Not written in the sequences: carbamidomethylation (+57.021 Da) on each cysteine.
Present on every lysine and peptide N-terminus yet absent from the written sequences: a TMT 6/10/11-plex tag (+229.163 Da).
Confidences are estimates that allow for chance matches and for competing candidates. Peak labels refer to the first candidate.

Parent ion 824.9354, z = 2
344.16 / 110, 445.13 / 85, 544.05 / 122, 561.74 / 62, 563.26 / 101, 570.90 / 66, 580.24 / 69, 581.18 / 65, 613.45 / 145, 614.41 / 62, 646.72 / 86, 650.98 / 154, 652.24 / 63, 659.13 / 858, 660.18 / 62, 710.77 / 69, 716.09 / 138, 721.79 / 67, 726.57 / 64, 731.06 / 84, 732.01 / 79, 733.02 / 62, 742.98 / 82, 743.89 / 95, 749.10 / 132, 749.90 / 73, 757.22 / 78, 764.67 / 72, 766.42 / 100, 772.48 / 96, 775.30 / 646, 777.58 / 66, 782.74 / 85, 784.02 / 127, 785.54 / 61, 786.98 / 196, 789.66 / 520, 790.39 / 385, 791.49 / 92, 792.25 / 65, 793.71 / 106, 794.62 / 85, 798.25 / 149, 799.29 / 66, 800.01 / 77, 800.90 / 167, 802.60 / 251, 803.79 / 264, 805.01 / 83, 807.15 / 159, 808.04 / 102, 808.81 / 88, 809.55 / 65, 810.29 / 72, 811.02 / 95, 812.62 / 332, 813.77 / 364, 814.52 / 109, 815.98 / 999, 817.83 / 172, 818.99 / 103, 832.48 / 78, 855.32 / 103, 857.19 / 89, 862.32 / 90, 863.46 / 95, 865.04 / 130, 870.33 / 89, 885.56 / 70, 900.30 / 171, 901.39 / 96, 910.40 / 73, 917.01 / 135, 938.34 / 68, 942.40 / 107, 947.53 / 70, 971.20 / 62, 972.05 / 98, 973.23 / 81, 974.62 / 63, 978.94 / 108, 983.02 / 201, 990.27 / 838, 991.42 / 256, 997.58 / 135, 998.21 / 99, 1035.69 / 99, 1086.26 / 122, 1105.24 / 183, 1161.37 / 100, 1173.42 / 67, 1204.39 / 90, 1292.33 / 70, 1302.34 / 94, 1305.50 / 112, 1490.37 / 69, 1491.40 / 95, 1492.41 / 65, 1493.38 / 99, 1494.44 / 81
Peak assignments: 749.10 = y6, 862.32 = y7 +I, 990.27 = y8 +Q, 1105.24 = y9 +D, 1204.39 = y10 +V, 1305.50 = y11 +T, 445.13 = b2 +NT, 544.05 = b3 +V, 659.13 = b4 +D, 900.30 = b6 +QI, 1086.26 = b7 +W, 1173.42 = b8 +S, 815.98 = precursor-H2O(2+), 660.18 = b4+i, 901.39 = b6+i, 991.42 = y8+i
Top hit: NTVDQIWSFGPR (99%)
Modifications: only the fixed ones; Precursor mass error: -0.6 ppm; Matched intensity: 30%; Bonds covered: 8 of 11; Organism: Mus musculus; Residues whose order the peaks leave open: F9-R12

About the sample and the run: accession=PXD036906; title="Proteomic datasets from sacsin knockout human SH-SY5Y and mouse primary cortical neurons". The sample derives from Mus musculus. Digestion enzyme: trypsin. Method used for fragmentation: CID. The fragment scans are low resolution (about ±0.5 m/z).